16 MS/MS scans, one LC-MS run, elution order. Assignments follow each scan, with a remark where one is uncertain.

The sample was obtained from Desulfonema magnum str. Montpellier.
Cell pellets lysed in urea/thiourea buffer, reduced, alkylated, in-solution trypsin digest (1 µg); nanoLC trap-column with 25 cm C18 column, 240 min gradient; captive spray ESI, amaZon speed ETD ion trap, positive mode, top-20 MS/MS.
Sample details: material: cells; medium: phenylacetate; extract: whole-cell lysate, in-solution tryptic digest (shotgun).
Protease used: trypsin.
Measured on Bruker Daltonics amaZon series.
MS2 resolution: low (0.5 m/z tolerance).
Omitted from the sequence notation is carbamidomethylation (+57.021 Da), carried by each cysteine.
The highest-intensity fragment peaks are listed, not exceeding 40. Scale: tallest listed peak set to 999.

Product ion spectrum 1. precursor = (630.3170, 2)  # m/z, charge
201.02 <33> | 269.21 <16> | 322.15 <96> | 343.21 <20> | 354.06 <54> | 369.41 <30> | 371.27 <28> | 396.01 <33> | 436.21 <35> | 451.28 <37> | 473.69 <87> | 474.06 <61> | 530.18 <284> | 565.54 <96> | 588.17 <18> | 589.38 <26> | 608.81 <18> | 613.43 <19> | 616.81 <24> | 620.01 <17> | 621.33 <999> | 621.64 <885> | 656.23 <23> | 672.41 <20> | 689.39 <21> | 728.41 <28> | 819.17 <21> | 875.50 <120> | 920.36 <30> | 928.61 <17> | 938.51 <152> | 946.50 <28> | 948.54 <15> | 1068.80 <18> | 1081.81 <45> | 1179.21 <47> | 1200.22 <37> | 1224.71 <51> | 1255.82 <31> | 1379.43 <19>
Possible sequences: {"EAIAGETHEFR": "almost certain"}
Explained intensity: 55%
Species: Desulfonema magnum
Ion assignments:
322.15 y2+
451.28 y3+
689.39 y5+
875.50 y7+
946.50 y8+
473.69 y8++
530.18 y9++
565.54 y10++
201.02 b2+
938.51 b9+
920.36 b9-H2O+
621.33 p-H2O++

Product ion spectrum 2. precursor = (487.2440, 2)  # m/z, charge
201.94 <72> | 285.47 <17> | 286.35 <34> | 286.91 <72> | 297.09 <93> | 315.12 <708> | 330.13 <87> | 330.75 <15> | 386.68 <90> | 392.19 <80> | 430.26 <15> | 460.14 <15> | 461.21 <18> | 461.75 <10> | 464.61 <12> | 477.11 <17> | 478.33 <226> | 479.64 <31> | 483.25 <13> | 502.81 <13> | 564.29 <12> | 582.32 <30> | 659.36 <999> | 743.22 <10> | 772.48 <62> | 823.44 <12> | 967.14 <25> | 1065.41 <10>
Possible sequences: {"NSLPAVCGR": "almost certain"}
Explained intensity: 88%
Species: Desulfonema magnum
Ion assignments:
392.19 y3+
659.36 y6+
330.13 y6++
772.48 y7+
386.68 y7++
201.94 b2+
315.12 b3+
483.25 b5+
582.32 b6+
297.09 b3-H2O+
564.29 b6-H2O+
478.33 p-H2O++

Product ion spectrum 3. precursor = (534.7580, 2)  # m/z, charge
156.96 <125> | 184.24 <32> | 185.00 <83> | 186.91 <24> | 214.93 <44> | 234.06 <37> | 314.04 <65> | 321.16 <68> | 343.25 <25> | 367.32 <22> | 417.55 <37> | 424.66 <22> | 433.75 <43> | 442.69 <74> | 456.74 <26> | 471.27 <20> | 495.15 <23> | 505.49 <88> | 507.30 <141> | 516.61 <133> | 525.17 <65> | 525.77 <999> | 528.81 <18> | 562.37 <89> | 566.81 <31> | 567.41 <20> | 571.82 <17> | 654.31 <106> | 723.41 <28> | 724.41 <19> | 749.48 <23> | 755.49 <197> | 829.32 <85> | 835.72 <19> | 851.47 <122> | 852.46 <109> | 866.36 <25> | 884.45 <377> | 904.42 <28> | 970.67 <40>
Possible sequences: {"ALETFDASSK": "almost certain"}
Explained intensity: 68%
Species: Desulfonema magnum
Ion assignments:
234.06 y2+
321.16 y3+
507.30 y5+
654.31 y6+
755.49 y7+
884.45 y8+
442.69 y8++
185.00 b2+
314.04 b3+
562.37 b5+
866.36 y8-H2O+
904.42 b9-H2O+
156.96 a2+
525.77 p-H2O++

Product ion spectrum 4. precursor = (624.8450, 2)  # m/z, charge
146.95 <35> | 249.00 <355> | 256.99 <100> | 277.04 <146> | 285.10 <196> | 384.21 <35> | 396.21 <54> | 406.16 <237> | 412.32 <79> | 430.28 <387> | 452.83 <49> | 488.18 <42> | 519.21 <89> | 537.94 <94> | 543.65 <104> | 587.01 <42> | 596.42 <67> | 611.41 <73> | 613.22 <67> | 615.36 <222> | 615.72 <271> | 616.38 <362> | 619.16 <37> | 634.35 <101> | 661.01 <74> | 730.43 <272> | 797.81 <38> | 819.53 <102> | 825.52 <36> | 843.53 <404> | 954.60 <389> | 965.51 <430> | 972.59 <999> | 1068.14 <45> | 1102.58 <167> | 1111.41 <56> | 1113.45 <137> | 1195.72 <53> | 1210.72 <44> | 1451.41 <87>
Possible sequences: {"YIELDGKPSVK": "almost certain"}
Explained intensity: 60%
Species: Desulfonema magnum
Ion assignments:
430.28 y4+
615.36 y6+
730.43 y7+
843.53 y8+
972.59 y9+
543.65 y10++
277.04 b2+
406.16 b3+
519.21 b4+
634.35 b5+
819.53 b7+
1102.58 b10+
412.32 y4-H2O+
825.52 y8-H2O+
249.00 a2+
615.72 p-H2O++

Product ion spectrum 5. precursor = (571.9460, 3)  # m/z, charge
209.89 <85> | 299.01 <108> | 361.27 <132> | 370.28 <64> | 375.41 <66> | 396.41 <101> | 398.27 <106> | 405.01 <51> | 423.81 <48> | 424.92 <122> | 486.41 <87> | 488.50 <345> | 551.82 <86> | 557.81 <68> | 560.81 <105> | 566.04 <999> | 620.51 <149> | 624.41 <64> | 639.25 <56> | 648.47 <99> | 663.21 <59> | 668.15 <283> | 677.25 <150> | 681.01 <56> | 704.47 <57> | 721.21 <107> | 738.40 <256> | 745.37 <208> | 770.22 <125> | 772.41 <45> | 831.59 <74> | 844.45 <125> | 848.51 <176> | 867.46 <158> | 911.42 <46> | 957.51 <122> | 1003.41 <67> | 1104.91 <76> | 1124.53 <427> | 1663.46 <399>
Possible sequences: {"VHSIDSVQGSDDLSVR": "almost certain"}
Explained intensity: 46%
Species: Desulfonema magnum
Ion assignments:
361.27 y3+
704.47 y6+
396.41 y7++
848.51 y8+
488.50 y9++
738.40 b7+
620.51 b12++
677.25 b13++
721.21 b14++
770.22 b15++
424.92 y8++ or b8-H2O++
566.04 p-H2O+++

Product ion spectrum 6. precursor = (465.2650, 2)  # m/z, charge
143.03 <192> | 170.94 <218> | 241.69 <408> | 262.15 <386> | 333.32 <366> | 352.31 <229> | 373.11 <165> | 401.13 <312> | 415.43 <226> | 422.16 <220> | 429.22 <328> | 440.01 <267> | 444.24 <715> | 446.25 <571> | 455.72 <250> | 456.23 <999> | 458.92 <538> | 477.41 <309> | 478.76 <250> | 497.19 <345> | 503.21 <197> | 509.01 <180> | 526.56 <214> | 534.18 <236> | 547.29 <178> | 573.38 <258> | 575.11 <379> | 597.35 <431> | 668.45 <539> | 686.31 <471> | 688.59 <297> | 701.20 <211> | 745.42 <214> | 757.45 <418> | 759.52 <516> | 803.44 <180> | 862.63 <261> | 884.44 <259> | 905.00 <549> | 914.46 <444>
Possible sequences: {"AVALELASR": "almost certain"}
Explained intensity: 36%
Species: Desulfonema magnum
Ion assignments:
262.15 y2+
333.32 y3+
446.25 y4+
575.11 y5+
688.59 y6+
759.52 y7+
170.94 b2+
597.35 b6+
668.45 b7+
143.03 a2+
456.23 p-H2O++

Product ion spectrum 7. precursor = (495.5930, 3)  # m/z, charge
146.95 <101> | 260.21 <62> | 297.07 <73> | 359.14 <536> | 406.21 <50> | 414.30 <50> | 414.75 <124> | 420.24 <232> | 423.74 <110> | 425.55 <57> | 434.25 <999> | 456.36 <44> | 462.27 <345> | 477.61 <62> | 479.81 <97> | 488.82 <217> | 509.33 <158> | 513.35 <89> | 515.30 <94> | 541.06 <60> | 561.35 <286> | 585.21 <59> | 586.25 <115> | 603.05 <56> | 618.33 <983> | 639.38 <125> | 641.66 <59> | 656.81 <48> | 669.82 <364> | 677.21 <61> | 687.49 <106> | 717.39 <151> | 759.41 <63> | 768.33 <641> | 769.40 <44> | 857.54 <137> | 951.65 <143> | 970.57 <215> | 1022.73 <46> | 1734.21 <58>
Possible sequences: {"KYIAYEVGEDAVK": "almost certain"}
Explained intensity: 68%
Species: Desulfonema magnum
Ion assignments:
561.35 y5+
618.33 y6+
717.39 y7+
359.14 y7++
423.74 y8++
541.06 y10++
639.38 b5+
768.33 b6+
434.25 b7++
462.27 b8++
585.21 b10++
669.82 b12++
414.30 y4-H2O+
414.75 y8-H2O++
146.95 b2++ or y1+
769.40 b6+ iso1

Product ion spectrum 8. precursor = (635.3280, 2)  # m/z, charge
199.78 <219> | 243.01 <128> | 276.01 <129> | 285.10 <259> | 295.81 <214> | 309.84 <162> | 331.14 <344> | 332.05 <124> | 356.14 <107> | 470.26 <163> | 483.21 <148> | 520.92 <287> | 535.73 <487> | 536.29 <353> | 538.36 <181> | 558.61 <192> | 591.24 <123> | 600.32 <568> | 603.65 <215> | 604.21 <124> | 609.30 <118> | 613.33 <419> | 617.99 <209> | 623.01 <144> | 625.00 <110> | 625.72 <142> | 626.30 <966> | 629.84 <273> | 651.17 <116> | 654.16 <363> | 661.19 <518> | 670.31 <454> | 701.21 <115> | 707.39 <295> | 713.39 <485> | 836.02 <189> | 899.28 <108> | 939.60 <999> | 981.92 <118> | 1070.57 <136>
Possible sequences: {"AQMPELPAEQR": "highly likely"}
Explained intensity: 45%
Species: Desulfonema magnum
Ion assignments:
600.32 y5+
713.39 y6+
939.60 y8+
470.26 y8++
1070.57 y9+
535.73 y9++
331.14 b3+
670.31 b6+
285.10 y2-H2O+
626.30 p-H2O++

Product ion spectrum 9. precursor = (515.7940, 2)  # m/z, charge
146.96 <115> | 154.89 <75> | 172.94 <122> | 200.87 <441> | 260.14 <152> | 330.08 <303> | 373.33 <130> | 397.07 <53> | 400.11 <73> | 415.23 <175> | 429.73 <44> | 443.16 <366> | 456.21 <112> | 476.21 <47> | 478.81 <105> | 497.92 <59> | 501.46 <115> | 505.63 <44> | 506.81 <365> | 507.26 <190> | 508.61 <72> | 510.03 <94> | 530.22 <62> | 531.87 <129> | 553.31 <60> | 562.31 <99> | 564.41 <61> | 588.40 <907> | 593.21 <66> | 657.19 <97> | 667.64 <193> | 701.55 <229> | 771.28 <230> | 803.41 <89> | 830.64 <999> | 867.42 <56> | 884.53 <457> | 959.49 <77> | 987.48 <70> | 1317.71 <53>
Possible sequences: {"AEEISQIIK": "almost certain"}
Explained intensity: 74%
Species: Desulfonema magnum
Ion assignments:
146.96 y1+
260.14 y2+
373.33 y3+
501.46 y4+
588.40 y5+
701.55 y6+
830.64 y7+
959.49 y8+
200.87 b2+
330.08 b3+
443.16 b4+
530.22 b5+
771.28 b7+
884.53 b8+
867.42 b8-NH3+
172.94 a2+
415.23 a4+
506.81 p-H2O++

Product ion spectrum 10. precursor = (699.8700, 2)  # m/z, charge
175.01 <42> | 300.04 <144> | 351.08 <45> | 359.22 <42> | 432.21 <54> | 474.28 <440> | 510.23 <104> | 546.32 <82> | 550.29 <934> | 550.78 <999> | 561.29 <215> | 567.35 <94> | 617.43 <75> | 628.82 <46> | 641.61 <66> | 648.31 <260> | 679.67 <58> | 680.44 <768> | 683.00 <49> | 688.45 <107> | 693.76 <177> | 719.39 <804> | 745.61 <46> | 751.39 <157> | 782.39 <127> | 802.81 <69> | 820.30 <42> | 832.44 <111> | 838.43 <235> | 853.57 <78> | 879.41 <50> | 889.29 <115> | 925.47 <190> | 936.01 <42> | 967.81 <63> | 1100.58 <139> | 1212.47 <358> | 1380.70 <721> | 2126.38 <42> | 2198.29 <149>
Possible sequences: {"GEIPIGIASSPTEK": "almost certain"}
Explained intensity: 61%
Species: Desulfonema magnum
Ion assignments:
474.28 y4+
561.29 y5+
648.31 y6+
719.39 y7+
832.44 y8+
889.29 y9+
550.78 y11++
1212.47 y12+
300.04 b3+
510.23 b5+
567.35 b6+
680.44 b7+
751.39 b8+
838.43 b9+
925.47 b10+
359.22 y3-H2O+
351.08 y7-H2O++
820.30 b9-H2O+

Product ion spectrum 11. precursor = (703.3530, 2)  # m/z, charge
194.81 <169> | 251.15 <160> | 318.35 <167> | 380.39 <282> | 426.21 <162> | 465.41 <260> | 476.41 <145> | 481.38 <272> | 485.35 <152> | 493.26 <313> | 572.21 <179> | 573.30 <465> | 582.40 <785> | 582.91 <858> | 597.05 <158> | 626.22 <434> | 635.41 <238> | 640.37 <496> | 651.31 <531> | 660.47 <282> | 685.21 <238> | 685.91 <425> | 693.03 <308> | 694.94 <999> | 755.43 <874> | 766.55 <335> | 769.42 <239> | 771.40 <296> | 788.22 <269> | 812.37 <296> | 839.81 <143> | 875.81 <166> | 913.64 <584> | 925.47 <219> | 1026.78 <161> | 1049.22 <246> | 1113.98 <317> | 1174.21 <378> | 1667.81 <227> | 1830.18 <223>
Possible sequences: {"LEHIFDGIYNGK": "almost certain"}
Explained intensity: 41%
Species: Desulfonema magnum
Ion assignments:
318.35 y3+
481.38 y4+
651.31 y6+
766.55 y7+
913.64 y8+
1026.78 y9+
582.40 y10++
380.39 b3+
493.26 b4+
640.37 b5+
755.43 b6+
812.37 b7+
925.47 b8+
465.41 a4+

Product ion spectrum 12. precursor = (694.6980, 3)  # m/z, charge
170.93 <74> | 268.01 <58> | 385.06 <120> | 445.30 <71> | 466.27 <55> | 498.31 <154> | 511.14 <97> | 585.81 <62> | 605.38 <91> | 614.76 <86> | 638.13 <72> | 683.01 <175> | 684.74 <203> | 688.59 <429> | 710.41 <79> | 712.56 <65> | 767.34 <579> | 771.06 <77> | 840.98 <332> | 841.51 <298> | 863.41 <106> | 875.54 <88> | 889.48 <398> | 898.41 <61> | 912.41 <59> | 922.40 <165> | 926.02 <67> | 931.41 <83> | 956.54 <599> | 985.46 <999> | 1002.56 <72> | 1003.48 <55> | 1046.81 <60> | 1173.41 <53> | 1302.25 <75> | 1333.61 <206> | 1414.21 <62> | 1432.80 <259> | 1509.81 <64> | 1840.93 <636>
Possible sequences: {"IGACFTVAEITESEEIGKK": "almost certain"}
Explained intensity: 64%
Species: Desulfonema magnum
Ion assignments:
445.30 y4+
511.14 y9++
1333.61 y12+
1432.80 y13+
767.34 y14++
840.98 y15++
1840.93 y16+
614.76 y16+++
956.54 y17++
985.46 y18++
170.93 b2+
1002.56 y9-H2O+
385.06 b4-NH3+
931.41 b9-H2O+
466.27 b9-H2O++
688.59 p-H2O+++

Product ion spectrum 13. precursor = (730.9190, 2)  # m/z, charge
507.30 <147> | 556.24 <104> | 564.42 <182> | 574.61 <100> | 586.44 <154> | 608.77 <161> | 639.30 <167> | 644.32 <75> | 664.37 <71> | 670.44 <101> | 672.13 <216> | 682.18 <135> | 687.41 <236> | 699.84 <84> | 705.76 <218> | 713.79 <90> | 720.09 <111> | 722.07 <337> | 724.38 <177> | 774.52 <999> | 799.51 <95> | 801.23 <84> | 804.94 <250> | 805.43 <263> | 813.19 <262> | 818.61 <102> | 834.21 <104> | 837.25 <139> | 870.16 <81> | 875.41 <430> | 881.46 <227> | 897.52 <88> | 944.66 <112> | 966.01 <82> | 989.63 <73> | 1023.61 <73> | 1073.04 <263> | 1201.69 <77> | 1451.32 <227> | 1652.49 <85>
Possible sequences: {"IMDLLTPIGFGQR": "highly likely"}
Explained intensity: 37%
Species: Desulfonema magnum
Ion assignments:
507.30 y4+
564.42 y5+
774.52 y7+
875.41 y8+
586.44 b5+
687.41 b6+
897.52 b8+
722.07 p-H2O++

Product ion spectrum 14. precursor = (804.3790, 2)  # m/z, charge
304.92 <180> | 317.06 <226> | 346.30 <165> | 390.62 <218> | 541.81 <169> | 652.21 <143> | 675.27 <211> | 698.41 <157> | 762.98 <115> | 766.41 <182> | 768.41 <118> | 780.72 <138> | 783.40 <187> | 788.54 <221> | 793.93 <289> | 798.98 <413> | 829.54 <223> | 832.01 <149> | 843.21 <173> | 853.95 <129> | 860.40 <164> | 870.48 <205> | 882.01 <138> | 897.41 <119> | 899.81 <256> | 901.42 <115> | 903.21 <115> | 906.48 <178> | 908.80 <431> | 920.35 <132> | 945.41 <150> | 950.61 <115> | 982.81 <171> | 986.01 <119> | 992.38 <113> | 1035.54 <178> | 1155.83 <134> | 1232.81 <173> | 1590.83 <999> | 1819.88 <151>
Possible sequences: {"WMIADMATEIEAAR": "about even"}
Ion assignments:
317.06 y3+
860.40 y8+
920.35 b8+

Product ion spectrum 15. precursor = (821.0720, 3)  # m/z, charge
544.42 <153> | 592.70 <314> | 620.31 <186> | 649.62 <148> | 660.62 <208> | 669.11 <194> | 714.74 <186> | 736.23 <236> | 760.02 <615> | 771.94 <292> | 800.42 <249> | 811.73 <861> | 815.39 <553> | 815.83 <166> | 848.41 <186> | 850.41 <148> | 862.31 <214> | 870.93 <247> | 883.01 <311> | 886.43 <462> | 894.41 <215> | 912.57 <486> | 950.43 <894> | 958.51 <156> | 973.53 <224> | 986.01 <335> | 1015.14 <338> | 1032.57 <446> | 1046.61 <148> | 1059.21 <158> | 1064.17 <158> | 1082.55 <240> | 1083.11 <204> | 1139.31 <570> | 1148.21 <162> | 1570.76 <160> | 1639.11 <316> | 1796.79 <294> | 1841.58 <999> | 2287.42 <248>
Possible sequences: {"AIITYEDLNMLLNHTVEGVCR": "almost certain"}
Explained intensity: 44%
Species: Desulfonema magnum
Ion assignments:
620.31 y5+
592.70 y10++
649.62 y11++
714.74 y12++
771.94 y13++
886.43 y15++
950.43 y16++
1082.55 y18++
1139.31 y19++
760.02 y19+++
986.01 b17++
1064.17 b19++
544.42 b5-H2O+
912.57 b16-H2O++
815.39 p-H2O+++

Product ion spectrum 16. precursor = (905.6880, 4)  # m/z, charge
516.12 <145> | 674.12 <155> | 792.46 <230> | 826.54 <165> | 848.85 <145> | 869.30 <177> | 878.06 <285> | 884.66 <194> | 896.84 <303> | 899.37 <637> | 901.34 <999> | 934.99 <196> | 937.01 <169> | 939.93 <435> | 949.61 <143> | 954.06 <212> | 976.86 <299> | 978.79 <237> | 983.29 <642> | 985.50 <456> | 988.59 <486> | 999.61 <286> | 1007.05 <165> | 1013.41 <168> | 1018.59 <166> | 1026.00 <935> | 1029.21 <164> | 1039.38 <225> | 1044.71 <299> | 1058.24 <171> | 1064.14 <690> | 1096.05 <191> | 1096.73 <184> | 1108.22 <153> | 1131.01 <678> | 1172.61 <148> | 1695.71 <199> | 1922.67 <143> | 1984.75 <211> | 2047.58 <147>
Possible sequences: {"MVTVDGAEVELTDGAYTIESIDAAHTIVASFEHK": "highly likely"}
Explained intensity: 50%
Species: Desulfonema magnum
Ion assignments:
878.06 y16++
985.50 y18++
1131.01 y21++
792.46 y22+++
939.93 y26+++
983.29 y27+++
1026.00 y29+++
1064.14 y30+++
1695.71 y32++
674.12 b7+
826.54 b16++ or y23+++
1013.41 b10-H2O+ or y9-H2O+
901.34 p-H2O++++